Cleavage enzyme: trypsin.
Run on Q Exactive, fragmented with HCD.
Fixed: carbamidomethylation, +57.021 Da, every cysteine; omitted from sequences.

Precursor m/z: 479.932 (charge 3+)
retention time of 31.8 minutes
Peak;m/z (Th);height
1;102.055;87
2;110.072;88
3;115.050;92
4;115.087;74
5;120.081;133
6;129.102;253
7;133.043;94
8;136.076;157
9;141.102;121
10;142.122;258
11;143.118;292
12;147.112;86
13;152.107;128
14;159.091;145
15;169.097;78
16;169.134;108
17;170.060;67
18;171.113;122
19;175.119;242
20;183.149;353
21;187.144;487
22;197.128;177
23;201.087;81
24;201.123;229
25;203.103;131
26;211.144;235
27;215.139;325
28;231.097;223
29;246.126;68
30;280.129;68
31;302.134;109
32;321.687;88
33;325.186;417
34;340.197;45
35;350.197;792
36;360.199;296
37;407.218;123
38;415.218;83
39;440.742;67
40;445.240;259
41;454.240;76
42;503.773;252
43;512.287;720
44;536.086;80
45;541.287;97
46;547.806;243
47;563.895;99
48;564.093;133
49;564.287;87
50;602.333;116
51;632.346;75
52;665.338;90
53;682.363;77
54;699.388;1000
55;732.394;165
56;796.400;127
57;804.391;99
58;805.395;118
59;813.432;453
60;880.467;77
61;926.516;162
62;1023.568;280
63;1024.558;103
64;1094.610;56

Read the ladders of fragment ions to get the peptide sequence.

The precursor ion at m/z 479.932 carries charge 3+, so its neutral mass is 1436.774 Da.

We read the y series from the C-terminus, starting from water plus a proton (19.018):
y1 175.119: +156.101 = R
y3 360.199: +185.080 = possibly A + N, or G + Q
y? 602.333: +242.134 = possibly E + L/I, or K + N
y? 699.388: +97.055 = P
y? 813.432: +114.044 = N
y? 926.516: +113.084 = L/I
y? 1023.568: +97.052 = P
y? 1094.610: +71.042 = A
MH+ exceeds the last y ion by 343.17, corresponding to a gap of unknown composition

For the b series, read from the N-terminus and start from a proton (1.007):
b2 215.139: +214.132 = possibly L/I + T
b4 415.218: +200.079 = possibly A + E

Across the two ladders, b 215.139 to the complement of y 1094.610: 129.04 = E

What the steps support is {214.132}EAPLNP{242.134}{185.080}R; they leave the rest open. L = Leu or Ile.

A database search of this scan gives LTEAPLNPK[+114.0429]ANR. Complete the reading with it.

LT weighs 214.132, for the gap of 214.132.
K[+114.0429] weighs 242.138, for the gap of 242.134.
AN weighs 185.080, for the gap of 185.080.
Total: 1436.774 Da calculated, 1436.774 Da from the precursor.

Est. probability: 99%
Labelled peaks:
* 699.388 = y5
* 350.197 = y5 2+
* 512.287 = y8 2+
* 187.144 = a2
* 813.432 = y6
* 325.186 = internal PLN
* 183.149 = internal PL-CO
* 215.139 = b2
* 360.199 = y3
* 1023.568 = y8
* 503.773 = y8-NH3 2+
* 547.806 = y9 2+
* 175.119 = y1
* 211.144 = internal PL
* 231.097 = internal TE
* 197.128 = b2-H2O
* 926.516 = y7
* 203.103 = internal TE-CO
* 796.400 = y6-NH3
* 407.218 = y6 2+
* 141.102 = internal AP-CO
* 602.333 = y4
* 302.134 = internal TEA
* 102.055 = imm. E
* 415.218 = b4
* 201.087 = internal EA
* 169.097 = internal AP
* 682.363 = y5-NH3
* 454.240 = internal NPK[+114.0429]
* 1094.610 = y9
* 340.197 = internal PK[+114.0429]